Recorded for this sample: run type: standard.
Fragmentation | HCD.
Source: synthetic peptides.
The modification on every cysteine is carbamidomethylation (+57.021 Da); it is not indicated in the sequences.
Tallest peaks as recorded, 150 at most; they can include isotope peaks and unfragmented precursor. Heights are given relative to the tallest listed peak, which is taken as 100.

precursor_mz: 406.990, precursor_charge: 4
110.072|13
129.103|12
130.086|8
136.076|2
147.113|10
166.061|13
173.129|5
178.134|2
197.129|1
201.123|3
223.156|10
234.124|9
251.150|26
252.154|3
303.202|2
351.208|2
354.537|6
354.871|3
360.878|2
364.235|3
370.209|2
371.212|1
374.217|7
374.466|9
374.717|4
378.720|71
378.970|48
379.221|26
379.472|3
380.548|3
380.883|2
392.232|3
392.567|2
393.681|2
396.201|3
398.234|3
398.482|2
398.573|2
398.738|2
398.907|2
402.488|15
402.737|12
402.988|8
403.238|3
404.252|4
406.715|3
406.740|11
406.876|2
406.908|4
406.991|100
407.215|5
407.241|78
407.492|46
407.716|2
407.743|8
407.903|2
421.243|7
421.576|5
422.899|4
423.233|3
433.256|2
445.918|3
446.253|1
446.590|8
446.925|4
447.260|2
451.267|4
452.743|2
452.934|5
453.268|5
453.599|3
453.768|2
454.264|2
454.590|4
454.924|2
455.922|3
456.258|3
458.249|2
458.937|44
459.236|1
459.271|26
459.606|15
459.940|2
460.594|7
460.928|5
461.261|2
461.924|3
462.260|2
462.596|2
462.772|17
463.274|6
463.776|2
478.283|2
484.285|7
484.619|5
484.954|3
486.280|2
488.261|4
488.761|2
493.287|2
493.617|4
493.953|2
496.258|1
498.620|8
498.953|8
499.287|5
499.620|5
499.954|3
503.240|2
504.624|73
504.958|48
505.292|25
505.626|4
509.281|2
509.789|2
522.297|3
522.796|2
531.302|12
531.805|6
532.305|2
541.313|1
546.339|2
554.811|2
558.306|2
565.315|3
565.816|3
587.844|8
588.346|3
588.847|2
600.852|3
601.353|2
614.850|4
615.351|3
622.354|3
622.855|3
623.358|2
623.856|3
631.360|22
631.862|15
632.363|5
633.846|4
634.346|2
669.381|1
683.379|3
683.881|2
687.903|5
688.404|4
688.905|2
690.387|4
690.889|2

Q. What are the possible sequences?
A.
1) IHLSIHQRVHTGVK (99%)

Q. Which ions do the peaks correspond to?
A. y1 +K at 147.11; y3 +GV at 303.20; y4 +T at 404.25; y5 +H at 541.31; y8 2+ +QRV at 462.77; y9 2+ +H at 531.30; y9 3+ at 354.54; y10 2+ +I at 587.84; y10 3+ at 392.23; y11 2+ +S at 631.36; y11 3+ at 421.24; y12 2+ +L at 687.90; y12 3+ at 458.94; y13 3+ +H at 504.62; y13 4+ at 378.72; b2 +IH at 251.15; b3 +L at 364.24; b4 +S at 451.27; b6 2+ +IH at 351.21; b8 2+ +QR at 493.29; b12 2+ at 690.39; b12 3+ at 460.59; b13 3+ +V at 493.62; y1-H2O at 129.10; y1-NH3 at 130.09; y9-H2O 2+ at 522.30; y11-H2O 2+ at 622.35; b4-H2O at 433.26; b5-H2O at 546.34; b8-H2O 2+ at 484.29; a2 at 223.16; precursor-H2O 4+ at 402.49; precursor-NH3 4+ at 402.74; precursor 4+ at 406.99; int LS-CO at 173.13; int LS at 201.12; imm. H at 110.07; b2 isotope at 252.15; y9 3+ isotope at 354.87; y13 4+ isotope at 378.97; y13 4+ 2nd isotope at 379.22; y13 4+ 3rd isotope at 379.47; y10 3+ isotope at 392.57; precursor-NH3 4+ isotope at 402.99; precursor-NH3 4+ 2nd isotope at 403.24; precursor 4+ isotope at 407.24; precursor 4+ 2nd isotope at 407.49; precursor 4+ 3rd isotope at 407.74; y11 3+ isotope at 421.58; y12 3+ isotope at 459.27; y12 3+ 2nd isotope at 459.61; y12 3+ 3rd isotope at 459.94; b12 3+ isotope at 460.93; b12 3+ 2nd isotope at 461.26; y8 2+ isotope at 463.27; y8 2+ 2nd isotope at 463.78; b13 3+ isotope at 493.95; y13 3+ isotope at 504.96; y13 3+ 2nd isotope at 505.29; y13 3+ 3rd isotope at 505.63; y9-H2O 2+ isotope at 522.80; y9 2+ isotope at 531.81; y9 2+ 2nd isotope at 532.31; y10 2+ isotope at 588.35; y10 2+ 2nd isotope at 588.85; y11-H2O 2+ isotope at 622.86; y11-H2O 2+ 2nd isotope at 623.36; y11 2+ isotope at 631.86; y11 2+ 2nd isotope at 632.36; y12 2+ isotope at 688.40; y12 2+ 2nd isotope at 688.91; b12 2+ isotope at 690.89